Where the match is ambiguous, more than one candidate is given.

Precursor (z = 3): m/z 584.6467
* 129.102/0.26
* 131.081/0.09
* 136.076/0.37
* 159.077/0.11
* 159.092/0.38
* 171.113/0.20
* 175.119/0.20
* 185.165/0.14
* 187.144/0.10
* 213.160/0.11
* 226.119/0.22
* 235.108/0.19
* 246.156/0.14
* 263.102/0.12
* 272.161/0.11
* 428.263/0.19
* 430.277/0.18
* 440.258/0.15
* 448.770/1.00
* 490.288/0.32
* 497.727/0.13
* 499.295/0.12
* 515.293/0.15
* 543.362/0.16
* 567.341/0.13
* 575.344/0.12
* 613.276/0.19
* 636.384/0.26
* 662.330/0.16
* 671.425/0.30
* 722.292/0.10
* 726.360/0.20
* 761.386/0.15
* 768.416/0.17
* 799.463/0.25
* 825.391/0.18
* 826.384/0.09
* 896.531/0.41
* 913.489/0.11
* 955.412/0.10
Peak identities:
y5 636.384
y7 913.489
b5 613.276
b6 726.360
y1-18 129.102
imm. Y 136.076
Suggested sequence: M[Oxidation]THNLLLNYGLYRK
How sure: 0.90
PTMs: oxidation on M1 | Chemical formula: C79H126N22O21S | Precursor mass error: -0.3 ppm | Share of listed intensity explained: 17% | Cleavages seen: 4 of 13

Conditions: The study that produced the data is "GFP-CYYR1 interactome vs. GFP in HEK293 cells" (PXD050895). Taxon: Homo sapiens. The sample: strain: HEK293; material: cell lysate; extract: GFP-Trap affinity pull-down. The proteins had been digested by trypsin. Instrument = Q Exactive HF-X; fragmentation = HCD.